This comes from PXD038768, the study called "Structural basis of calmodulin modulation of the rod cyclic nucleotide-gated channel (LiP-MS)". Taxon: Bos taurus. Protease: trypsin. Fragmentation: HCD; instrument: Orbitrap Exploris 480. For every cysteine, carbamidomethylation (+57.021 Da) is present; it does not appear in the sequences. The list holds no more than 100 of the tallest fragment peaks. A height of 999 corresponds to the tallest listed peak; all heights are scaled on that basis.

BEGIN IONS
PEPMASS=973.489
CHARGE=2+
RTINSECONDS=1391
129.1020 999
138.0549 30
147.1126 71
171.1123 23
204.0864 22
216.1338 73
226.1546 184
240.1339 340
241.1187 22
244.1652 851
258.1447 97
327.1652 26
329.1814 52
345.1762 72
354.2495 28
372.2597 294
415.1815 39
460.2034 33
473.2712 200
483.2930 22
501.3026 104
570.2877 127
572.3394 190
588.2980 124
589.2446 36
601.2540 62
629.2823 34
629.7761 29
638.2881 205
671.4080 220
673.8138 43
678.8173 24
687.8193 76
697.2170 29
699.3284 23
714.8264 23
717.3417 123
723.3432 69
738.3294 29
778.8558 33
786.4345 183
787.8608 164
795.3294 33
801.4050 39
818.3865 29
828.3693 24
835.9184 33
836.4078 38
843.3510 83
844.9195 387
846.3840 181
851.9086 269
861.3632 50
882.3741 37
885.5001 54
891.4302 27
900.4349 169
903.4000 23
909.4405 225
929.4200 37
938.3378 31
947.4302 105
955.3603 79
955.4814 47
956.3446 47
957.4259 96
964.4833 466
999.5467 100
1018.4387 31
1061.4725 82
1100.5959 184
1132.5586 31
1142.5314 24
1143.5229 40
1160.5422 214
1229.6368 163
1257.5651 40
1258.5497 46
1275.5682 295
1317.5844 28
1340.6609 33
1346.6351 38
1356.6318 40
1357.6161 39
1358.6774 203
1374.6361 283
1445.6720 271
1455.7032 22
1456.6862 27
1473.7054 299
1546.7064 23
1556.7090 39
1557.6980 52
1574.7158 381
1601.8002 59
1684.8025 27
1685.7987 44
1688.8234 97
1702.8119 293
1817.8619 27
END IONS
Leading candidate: KESKDEETNVDVAEKPK (0.99)
Formula: C81H136N22O33; Theoretical neutral mass: 1944.9640 Da; Explained intensity: 92%; Cleavages seen: 16 of 16
Explained peaks:
| m/z | ion |
|---|---|
| 147.11 | y(1) |
| 244.17 | y(2) |
| 372.26 | y(3) |
| 501.30 | y(4) |
| 572.34 | y(5) |
| 671.41 | y(6) |
| 786.43 | y(7) |
| 885.50 | y(8) |
| 999.55 | y(9) |
| 1100.60 | y(10) |
| 1229.64 | y(11) |
| 1358.68 | y(12) |
| 1473.71 | y(13) |
| 1601.80 | y(14) |
| 801.41 | y(14)^2 |
| 1688.82 | y(15) |
| 844.92 | y(15)^2 |
| 1817.86 | y(16) |
| 909.44 | y(16)^2 |
| 258.14 | b(2) |
| 345.18 | b(3) |
| 473.27 | b(4) |
| 588.30 | b(5) |
| 717.34 | b(6) |
| 846.38 | b(7) |
| 947.43 | b(8) |
| 1061.47 | b(9) |
| 1160.54 | b(10) |
| 1275.57 | b(11) |
| 638.29 | b(11)^2 |
| 1374.64 | b(12) |
| 687.82 | b(12)^2 |
| 1445.67 | b(13) |
| 723.34 | b(13)^2 |
| 1574.72 | b(14) |
| 787.86 | b(14)^2 |
| 1702.81 | b(15) |
| 851.91 | b(15)^2 |
| 900.43 | b(16)^2 |
| 129.10 | y(1)-H2O |
| 226.15 | y(2)-H2O |
| 354.25 | y(3)-H2O |
| 483.29 | y(4)-H2O |
| 1340.66 | y(12)-H2O |
| 1455.70 | y(13)-H2O |
| 1456.69 | y(13)-NH3 |
| 835.92 | y(15)-H2O^2 |
| 836.41 | y(15)-NH3^2 |
| 240.13 | b(2)-H2O |
| 241.12 | b(2)-NH3 |
| 327.17 | b(3)-H2O |
| 570.29 | b(5)-H2O |
| 699.33 | b(6)-H2O |
| 828.37 | b(7)-H2O |
| 929.42 | b(8)-H2O |
| 1142.53 | b(10)-H2O |
| 1143.52 | b(10)-NH3 |
| 1257.57 | b(11)-H2O |
| 1258.55 | b(11)-NH3 |
| 629.28 | b(11)-H2O^2 |
| 629.78 | b(11)-NH3^2 |
| 1356.63 | b(12)-H2O |
| 1357.62 | b(12)-NH3 |
| 678.82 | b(12)-H2O^2 |
| 714.83 | b(13)-NH3^2 |
| 1556.71 | b(14)-H2O |
| 1557.70 | b(14)-NH3 |
| 778.86 | b(14)-H2O^2 |
| 1684.80 | b(15)-H2O |
| 1685.80 | b(15)-NH3 |
| 891.43 | b(16)-H2O^2 |
| 818.39 | a(7) |
| 1346.64 | a(12) |
| 964.48 | p-H2O^2 |
| 171.11 | int. VA |
| 216.13 | int. SK |
| 329.18 | int. AEK |
| 415.18 | int. DVAE |
| 460.20 | int. ESKD |